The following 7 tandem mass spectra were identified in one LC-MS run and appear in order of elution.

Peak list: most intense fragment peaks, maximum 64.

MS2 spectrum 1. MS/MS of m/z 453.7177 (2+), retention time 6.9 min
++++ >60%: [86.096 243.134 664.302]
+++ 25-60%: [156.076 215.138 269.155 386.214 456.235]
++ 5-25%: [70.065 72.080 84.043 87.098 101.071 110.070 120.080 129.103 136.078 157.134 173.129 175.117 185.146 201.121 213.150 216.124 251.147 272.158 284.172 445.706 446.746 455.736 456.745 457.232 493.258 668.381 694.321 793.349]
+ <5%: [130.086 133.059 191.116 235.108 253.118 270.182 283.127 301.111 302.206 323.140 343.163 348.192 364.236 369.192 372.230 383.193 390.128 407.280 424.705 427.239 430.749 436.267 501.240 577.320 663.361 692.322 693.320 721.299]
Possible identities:
#1 IEYDPNR - 0.99
Calculated monoisotopic mass: 905.4243 Da | Order not fixed by the main ion series: P5-N6
Annotated peaks:
ion	m/z
y1	175.117
y3	386.214
y4	501.240
y5	664.302
y6	793.349
b2	243.134
y3-NH3	369.192
a2	215.138
immonium P	70.065
immonium E-H2O	84.043
immonium L/I	86.096
immonium Y	136.078

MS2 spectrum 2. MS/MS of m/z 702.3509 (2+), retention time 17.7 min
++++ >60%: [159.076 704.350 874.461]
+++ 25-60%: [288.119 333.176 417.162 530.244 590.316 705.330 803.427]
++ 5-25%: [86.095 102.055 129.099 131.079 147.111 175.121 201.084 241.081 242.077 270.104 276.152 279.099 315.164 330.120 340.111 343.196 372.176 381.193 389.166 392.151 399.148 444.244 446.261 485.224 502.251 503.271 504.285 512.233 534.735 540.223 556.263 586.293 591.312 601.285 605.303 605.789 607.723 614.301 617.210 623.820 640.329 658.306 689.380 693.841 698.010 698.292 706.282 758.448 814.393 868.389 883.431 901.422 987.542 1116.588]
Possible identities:
#1 SAEELANVSGIGEK - 0.99
Calculated monoisotopic mass: 1402.6940 Da | Order not fixed by the main ion series: S1-A2
Annotated peaks:
ion	m/z
y1	147.111
y2	276.152
y3	333.176
y4	446.261
y6	590.316
y7	689.380
y8	803.427
y9	874.461
y10	987.542
y11	1116.588
b2	159.076
b3	288.119
b4	417.162
b5	530.244
b6	601.285
b8	814.393
b9	901.422
y3-H2O	315.164
b3-H2O	270.104
b4-H2O	399.148
b5-H2O	512.233
b7-NH3	698.292
a4	389.166
a5	502.251
precursor-NH3++	693.841
internal-EEL	372.176
immonium L/I	86.095
immonium E	102.055

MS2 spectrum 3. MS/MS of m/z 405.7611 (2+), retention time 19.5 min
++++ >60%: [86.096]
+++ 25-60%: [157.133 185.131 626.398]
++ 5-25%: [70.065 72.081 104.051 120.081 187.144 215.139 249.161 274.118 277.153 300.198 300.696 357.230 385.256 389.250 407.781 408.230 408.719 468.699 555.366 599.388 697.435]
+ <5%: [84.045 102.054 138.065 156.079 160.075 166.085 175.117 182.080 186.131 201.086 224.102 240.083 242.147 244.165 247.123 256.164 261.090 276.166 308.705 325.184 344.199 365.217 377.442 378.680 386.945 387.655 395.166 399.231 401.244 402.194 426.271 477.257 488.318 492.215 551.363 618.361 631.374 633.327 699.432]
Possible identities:
#1 IAAGLPLR - 0.98
Calculated monoisotopic mass: 809.5123 Da | Order not fixed by the main ion series: G4-L5, P6-L7
Annotated peaks:
ion	m/z
y1	175.117
y3	385.256
y5	555.366
y6	626.398
y7	697.435
b2	185.131
b3	256.164
b5	426.271
a2	157.133
immonium P	70.065
immonium L/I	86.096

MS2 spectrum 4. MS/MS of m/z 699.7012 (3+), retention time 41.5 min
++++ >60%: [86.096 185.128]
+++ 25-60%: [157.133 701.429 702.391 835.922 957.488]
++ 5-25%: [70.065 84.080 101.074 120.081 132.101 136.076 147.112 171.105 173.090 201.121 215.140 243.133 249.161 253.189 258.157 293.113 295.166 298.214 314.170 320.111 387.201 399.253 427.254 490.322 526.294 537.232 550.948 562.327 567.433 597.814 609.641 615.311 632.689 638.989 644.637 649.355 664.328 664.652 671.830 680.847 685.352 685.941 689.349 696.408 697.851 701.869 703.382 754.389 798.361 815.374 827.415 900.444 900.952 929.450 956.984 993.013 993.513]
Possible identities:
#1 LALEYLEANGQQAAVEHLK - 0.99
Calculated monoisotopic mass: 2096.0902 Da | Order not fixed by the main ion series: L1-A2, E7-A8, N9-A13, A14-V15, E16-L18
Annotated peaks:
ion	m/z
y1	147.112
y4	526.294
y6	696.408
y11++	597.814
y13++	697.851
y14++	754.389
y15++	835.922
y16++	900.444
y17++	956.984
b2	185.128
b3	298.214
b4	427.254
y13-NH3++	689.349
y15-NH3++	827.415
a2	157.133
internal-LE-CO	215.140
internal-LE	243.133
internal-EY	293.113
internal-ALE	314.170
immonium K-NH3	84.080
immonium L/I	86.096
immonium Y	136.076

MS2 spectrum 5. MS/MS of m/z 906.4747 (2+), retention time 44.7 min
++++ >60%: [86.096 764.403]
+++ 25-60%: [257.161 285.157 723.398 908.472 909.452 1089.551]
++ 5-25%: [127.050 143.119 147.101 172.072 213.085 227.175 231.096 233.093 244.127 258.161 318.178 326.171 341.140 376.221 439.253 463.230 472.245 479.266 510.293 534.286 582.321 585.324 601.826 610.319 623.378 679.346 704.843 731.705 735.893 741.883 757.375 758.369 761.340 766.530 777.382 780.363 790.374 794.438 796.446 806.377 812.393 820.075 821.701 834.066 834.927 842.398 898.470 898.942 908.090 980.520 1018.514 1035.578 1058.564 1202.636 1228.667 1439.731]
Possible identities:
#1 GGGIPDLIAIQQDASGTAK - 0.90
Calculated monoisotopic mass: 1810.9425 Da | Order not fixed by the main ion series: P5-L7, I10-Q11, Q12-D13, A14-S15, G16-K19
Annotated peaks:
ion	m/z
y4	376.221
y6	534.286
y8	777.382
y10	1018.514
y11	1089.551
y12	1202.636
y12++	601.826
y15++	764.403
b3	172.072
b4	285.157
b7	610.319
b8	723.398
b9	794.438
b11	1035.578
a4	257.161
a7	582.321
internal-PD	213.085
internal-LI	227.175
internal-IPD	326.171
internal-IPDL	439.253
internal-PDLIA	510.293
internal-PDLIAI	623.378
immonium L/I	86.096

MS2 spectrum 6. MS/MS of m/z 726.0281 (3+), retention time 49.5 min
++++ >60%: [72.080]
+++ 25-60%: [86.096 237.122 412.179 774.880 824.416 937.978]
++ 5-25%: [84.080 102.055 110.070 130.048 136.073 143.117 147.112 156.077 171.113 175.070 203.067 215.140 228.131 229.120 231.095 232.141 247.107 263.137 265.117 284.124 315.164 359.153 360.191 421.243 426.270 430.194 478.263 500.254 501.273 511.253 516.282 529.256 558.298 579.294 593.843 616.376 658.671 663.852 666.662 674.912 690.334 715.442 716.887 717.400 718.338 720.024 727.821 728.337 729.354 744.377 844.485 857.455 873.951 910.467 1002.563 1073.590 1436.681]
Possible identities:
#1 DSVGAVVLGSYEHITEGDTVK - 0.90
Calculated monoisotopic mass: 2175.0695 Da | Order not fixed by the main ion series: D1-S2, G9-E12, H13-V20
Annotated peaks:
ion	m/z
y1	147.112
y9++	500.254
y13++	718.338
y14++	774.880
y15++	824.416
y16++	873.951
y18++	937.978
b2	203.067
b4	359.153
b5	430.194
b6	529.256
y5-H2O	501.273
b3-H2O	284.124
b5-H2O	412.179
b6-H2O	511.253
a2	175.070
precursor-H2O+++	720.024
internal-AV-CO	143.117
internal-AV	171.113
internal-IT	215.140
internal-TE	231.095
internal-SVGA	315.164
immonium V	72.080
immonium K-NH3	84.080
immonium L/I	86.096
immonium E	102.055
immonium H	110.070
immonium Y	136.073
Another precursor seems to contribute: YTLAGTEVSALLGR, 2+, precursor 725.90. Ions: y2 232.141, b2 265.117, y6 616.376, y7 715.442, y8 844.485, y10 1002.563, y11 1073.590

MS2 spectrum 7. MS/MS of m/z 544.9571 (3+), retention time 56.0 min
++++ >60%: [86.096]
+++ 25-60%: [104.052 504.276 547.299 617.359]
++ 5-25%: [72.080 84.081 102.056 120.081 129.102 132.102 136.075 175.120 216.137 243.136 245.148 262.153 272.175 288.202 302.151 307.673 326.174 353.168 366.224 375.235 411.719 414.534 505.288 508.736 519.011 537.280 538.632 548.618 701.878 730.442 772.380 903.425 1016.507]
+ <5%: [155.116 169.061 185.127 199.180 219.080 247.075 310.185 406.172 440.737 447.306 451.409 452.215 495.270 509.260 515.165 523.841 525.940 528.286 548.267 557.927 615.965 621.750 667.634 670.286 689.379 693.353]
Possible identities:
#1 SKQELADMLLELSR - 0.99
Calculated monoisotopic mass: 1631.8553 Da | Order not fixed by the main ion series: S1-K2, Q3-D7
Annotated peaks:
ion	m/z
y1	175.120
y2	262.153
y3	375.235
y4	504.276
y5	617.359
y6	730.442
b2	216.137
b7	772.380
b8	903.425
b8++	452.215
b9	1016.507
internal-LA	185.127
internal-DM-CO	219.080
internal-EL	243.136
internal-DM	247.075
immonium K-NH3	84.081
immonium L/I	86.096
immonium E	102.056
immonium M	104.052

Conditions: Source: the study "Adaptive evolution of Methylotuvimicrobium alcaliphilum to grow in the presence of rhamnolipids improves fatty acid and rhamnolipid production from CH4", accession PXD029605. Sample: Methylotuvimicrobium alcaliphilum 20Z. Batch cultures in 10 ml Pi medium (3% NaCl) under methane:air at 30°C; cells harvested at 24 and 48 h, stored at −80°C; whole-proteome digestion and LC-MS/MS per published protocol; label-free NSAF quantification. Proteins were proteolysed with trypsin. Instrument used: 6550 iFunnel Q-TOF LC/MS.